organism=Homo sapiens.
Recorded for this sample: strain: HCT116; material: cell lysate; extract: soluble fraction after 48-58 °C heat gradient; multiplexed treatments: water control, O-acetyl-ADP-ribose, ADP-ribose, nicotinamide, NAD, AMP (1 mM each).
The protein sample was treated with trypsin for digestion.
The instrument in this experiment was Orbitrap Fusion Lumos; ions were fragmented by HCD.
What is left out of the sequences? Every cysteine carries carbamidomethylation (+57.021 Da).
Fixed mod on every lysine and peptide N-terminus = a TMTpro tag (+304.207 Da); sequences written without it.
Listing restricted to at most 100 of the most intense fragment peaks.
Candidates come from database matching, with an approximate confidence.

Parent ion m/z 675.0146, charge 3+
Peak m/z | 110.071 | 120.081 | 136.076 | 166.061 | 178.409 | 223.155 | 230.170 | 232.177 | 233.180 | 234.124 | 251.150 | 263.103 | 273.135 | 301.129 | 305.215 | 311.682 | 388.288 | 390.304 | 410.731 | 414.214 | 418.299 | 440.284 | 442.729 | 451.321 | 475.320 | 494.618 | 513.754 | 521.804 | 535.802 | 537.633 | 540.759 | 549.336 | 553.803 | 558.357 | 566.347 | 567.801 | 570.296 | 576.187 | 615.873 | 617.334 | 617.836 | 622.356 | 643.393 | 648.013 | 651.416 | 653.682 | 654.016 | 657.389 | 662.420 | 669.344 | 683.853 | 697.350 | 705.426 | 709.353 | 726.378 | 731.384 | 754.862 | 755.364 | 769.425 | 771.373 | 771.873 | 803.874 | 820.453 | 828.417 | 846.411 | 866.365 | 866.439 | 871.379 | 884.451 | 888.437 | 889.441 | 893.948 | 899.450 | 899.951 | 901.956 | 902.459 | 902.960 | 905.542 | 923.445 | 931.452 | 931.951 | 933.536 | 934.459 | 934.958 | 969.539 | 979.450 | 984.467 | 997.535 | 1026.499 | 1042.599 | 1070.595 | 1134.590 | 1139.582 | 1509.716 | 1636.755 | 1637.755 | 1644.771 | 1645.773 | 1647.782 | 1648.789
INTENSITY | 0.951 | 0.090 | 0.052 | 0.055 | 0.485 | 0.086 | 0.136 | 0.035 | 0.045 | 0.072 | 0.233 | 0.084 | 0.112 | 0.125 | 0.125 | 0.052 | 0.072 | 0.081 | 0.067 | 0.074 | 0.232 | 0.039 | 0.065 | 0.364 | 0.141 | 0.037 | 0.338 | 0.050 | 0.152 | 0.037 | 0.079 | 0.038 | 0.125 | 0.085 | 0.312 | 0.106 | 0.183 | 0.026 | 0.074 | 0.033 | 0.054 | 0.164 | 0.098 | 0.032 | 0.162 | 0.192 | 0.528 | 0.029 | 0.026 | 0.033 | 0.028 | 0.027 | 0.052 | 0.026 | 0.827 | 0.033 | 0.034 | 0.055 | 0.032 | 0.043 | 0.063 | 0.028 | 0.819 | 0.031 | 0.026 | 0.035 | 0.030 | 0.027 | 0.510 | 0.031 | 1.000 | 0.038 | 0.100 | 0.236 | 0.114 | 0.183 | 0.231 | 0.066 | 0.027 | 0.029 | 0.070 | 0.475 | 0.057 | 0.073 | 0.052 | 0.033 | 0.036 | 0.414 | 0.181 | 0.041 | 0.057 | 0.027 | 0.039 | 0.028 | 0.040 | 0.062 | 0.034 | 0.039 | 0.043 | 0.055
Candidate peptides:
1. LGM[Oxidation]FDLHYCDK	99%
Formula: C78[13C]14H141N17[15N]4O25S2 | Monoisotopic mass: 2022.0200 Da | Precursor error: +1.0 ppm | Backbone bonds with an ion: 10 of 10 | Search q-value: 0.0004 | Protein: Alpha-1-antiproteinase (SERPINA1, P34955) | Organism: Bos taurus | Stretches of unproven order: none
Peaks accounted for:
451.321  y(1)
566.347  y(2)
726.378  y(3)
889.441  y(4)
1026.499  y(5)
513.754  y(5)^2+
1139.582  y(6)
570.296  y(6)^2+
418.299  b(1)
475.320  b(2)
622.356  b(3)
769.425  b(4)
884.451  b(5)
997.535  b(6)
1134.590  b(7)
567.801  b(7)^2+
709.353  y(3)-NH3
558.357  b(3)-CH4SO
705.426  b(4)-CH4SO
820.453  b(5)-CH4SO
866.439  b(5)-H2O
933.536  b(6)-CH4SO
1070.595  b(7)-CH4SO
390.304  a(1)
969.539  a(6)
653.682  parent-CH4SO^3+
669.344  parent-NH3^3+
223.155  int LH-CO
251.150  int LH
263.103  int FD
273.135  int HY-CO
301.129  int HY
414.214  int LHY
576.187  int HYCD
110.071  Imm-H
120.081  Imm-F
136.076  Imm-Y
305.215  intact tag